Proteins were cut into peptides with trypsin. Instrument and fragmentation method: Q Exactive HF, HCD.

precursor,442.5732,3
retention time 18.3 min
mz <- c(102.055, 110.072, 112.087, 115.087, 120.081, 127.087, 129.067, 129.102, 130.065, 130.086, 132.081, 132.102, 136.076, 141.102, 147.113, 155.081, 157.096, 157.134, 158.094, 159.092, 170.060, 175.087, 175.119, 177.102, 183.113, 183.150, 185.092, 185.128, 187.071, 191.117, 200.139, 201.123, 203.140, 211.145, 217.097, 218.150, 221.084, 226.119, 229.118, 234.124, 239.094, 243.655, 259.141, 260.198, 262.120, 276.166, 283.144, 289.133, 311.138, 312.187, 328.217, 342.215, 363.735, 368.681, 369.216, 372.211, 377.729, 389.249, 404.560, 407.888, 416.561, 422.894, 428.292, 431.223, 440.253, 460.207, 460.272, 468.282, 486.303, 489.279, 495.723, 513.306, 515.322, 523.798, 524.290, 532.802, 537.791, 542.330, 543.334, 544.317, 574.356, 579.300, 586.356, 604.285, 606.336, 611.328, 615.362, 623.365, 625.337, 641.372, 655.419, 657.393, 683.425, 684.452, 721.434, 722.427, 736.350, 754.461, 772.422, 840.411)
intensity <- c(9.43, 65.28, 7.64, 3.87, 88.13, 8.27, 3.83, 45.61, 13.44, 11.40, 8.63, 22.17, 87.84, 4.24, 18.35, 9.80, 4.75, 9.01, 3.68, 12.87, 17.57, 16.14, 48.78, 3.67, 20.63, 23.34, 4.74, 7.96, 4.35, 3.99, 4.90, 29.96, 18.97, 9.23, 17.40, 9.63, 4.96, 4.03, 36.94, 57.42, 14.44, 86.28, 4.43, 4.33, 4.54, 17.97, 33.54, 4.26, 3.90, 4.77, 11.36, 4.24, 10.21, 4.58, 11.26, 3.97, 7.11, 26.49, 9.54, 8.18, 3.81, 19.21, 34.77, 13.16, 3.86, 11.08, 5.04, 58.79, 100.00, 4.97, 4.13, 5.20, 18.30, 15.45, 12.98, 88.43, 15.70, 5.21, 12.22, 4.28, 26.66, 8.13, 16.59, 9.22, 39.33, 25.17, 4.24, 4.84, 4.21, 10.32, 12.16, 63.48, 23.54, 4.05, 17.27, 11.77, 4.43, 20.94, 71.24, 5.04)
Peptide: NFEGRVHPLTR
Confidence in the match: high, 99%
Monoisotopic mass: 1324.7000 Da
Precursor mass error: -1.7 ppm
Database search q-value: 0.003
Observed mass: 1324.698 Da
Order taken from the database: G4-R5
Fragment ions: {"y1": 175.119, "y2": 276.166, "y3": 389.249, "y4": 486.303, "y4++": 243.655, "y5": 623.365, "y5++": 312.187, "y6": 722.427, "y8++": 468.282, "y9++": 532.802, "y10++": 606.336, "y10+++": 404.560, "b2": 262.120, "b5": 604.285, "b7": 840.411, "y1-NH3": 158.094, "y2-NH3": 259.141, "y9-H2O++": 523.798, "y9-NH3++": 524.290, "a2": 234.124, "int. PL-CO": 183.150, "int. EG": 187.071, "int. PL": 211.145, "imm(E)": 102.055, "imm(H)": 110.072, "imm(R-NH3)": 112.087, "imm(F)": 120.081}